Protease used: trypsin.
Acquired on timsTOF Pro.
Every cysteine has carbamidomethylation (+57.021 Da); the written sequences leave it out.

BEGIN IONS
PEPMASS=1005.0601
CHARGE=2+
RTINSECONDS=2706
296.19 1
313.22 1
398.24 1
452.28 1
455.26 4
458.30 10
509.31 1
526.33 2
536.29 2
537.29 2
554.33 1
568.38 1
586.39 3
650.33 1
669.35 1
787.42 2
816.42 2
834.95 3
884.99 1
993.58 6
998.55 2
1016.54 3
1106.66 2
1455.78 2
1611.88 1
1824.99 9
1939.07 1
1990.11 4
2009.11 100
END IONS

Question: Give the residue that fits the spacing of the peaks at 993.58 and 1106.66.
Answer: Measured gap 113.08 versus residue mass 113.08: a match to leucine or isoleucine (L/I).

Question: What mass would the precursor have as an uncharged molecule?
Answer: It comes to 2008.106 Da, via (m/z − 1.00728) × 2.

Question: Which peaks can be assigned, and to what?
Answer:
458.30	y(4)
586.39	y(5) +K
993.58	y(8) +PFY
1106.66	y(9) +L
1455.78	y(12) +DFS
1611.88	y(14) +GV
834.95	y(15)^2 +G
1824.99	y(17) +GV
398.24	b(5)
455.26	b(6) +G
554.33	b(7) +V
669.35	b(8) +D
816.42	b(9) +F
1016.54	b(11) +SL
568.38	y(5)-18
998.55	b(11)-18
526.33	a(7)
2009.11	parent
536.29	internal-PFYK

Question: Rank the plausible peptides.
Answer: ALGVGGVDFSLPFYKPLTK
How sure: 99%
Alternative assignments: none found